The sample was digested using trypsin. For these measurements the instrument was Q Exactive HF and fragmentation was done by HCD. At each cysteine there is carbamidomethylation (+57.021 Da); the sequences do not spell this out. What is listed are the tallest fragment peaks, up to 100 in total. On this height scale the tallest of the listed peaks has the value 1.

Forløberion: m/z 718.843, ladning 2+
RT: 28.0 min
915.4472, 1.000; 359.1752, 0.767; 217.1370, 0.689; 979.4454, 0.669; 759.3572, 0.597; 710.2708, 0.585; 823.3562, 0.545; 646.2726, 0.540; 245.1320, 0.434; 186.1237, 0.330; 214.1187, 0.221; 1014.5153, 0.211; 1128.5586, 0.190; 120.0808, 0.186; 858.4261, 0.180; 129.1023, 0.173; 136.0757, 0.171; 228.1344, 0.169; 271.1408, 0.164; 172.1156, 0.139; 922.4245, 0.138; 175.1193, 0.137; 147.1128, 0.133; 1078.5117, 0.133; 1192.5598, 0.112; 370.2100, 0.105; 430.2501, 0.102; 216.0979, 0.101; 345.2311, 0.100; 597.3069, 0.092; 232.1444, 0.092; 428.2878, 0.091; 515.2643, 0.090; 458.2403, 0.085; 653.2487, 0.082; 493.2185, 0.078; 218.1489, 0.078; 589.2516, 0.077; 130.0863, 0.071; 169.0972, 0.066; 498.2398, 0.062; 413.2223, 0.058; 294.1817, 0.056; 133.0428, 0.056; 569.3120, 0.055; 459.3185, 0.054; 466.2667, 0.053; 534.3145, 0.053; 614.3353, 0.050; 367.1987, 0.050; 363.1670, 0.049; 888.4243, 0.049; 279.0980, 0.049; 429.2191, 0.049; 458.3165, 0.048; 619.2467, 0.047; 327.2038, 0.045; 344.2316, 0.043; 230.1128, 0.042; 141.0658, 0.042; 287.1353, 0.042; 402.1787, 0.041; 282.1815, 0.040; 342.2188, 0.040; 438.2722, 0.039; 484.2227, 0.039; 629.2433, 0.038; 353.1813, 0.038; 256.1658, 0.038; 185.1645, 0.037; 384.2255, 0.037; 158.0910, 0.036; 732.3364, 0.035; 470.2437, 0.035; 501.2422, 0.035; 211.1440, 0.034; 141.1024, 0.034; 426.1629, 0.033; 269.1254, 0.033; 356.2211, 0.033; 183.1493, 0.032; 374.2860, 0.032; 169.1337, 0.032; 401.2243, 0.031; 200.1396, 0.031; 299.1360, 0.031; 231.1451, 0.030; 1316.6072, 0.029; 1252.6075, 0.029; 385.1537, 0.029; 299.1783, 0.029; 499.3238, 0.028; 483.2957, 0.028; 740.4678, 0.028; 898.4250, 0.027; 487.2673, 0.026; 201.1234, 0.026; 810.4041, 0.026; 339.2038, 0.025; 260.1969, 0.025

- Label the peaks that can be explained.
  133.0428 (C(cam) immonium); 158.0910 (y1-17); 175.1193 (y1); 217.1370 (a2); 245.1320 (b2); 256.1658 (VGV internal); 271.1408 (NVG internal); 327.2038 (LNV internal); 359.1752 (b3); 370.2100 (NVGV internal); 384.2255 (LNVG internal); 429.2191 (y5-64); 430.2501 (a4); 458.2403 (b4); 487.2673 (a5); 493.2185 (y5); 498.2398 (b5-17); 515.2643 (b5); 589.2516 (y6-64); 597.3069 (b6-17); 614.3353 (b6); 646.2726 (y7-64); 653.2487 (y6); 710.2708 (y7); 759.3572 (y8-64); 823.3562 (y8); 858.4261 (y9-64); 915.4472 (y10-64); 922.4245 (y9); 979.4454 (y10); 1014.5153 (y11-64); 1078.5117 (y11); 1128.5586 (y12-64); 1192.5598 (y12)

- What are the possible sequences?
    MLNVGVIGCGGM[Oxidation]GR, probability 0.99

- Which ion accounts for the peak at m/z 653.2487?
  Ion y6 is the peak at m/z 653.2487: the last 6 residues (CGGMGR), charge 1+.

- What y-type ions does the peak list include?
  y1, y5, y6, y7, y8, y9, y10, y11 and y12.

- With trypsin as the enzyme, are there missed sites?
  There are none.

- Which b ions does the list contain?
  b2, b3, b4, b5 and b6.